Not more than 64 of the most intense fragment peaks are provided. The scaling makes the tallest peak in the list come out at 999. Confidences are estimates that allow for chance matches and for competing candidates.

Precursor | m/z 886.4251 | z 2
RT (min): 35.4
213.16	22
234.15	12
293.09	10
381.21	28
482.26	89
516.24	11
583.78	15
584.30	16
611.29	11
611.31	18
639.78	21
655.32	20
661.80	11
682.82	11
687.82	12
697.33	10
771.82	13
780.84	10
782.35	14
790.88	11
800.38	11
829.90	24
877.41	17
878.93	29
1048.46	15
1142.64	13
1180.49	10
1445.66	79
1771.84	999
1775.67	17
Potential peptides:
1) IVDYDGNRDLETFSK, confident, 99%
Calculated monoisotopic mass: 1770.8424 Da
Share of listed intensity explained: 15%
Neutral mass: 1770.836 Da
Fragment ions: 234.15 = y2; 381.21 = y3; 482.26 = y4; 611.29 = y5; 829.90 = y14^2+; 213.16 = b2; 1048.46 = b9; 771.82 = y13-NH3^2+; 687.82 = b12-NH3^2+; 877.41 = precursor-H2O^2+

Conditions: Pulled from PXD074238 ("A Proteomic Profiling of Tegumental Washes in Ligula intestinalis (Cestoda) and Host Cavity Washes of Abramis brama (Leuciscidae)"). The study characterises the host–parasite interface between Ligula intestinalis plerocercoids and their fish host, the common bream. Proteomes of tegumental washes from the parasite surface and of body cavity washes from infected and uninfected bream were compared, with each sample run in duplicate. Sample conditions: extract: PBS wash with protease inhibitors. The digest was prepared with trypsin. The instrument in this experiment was timsTOF Pro.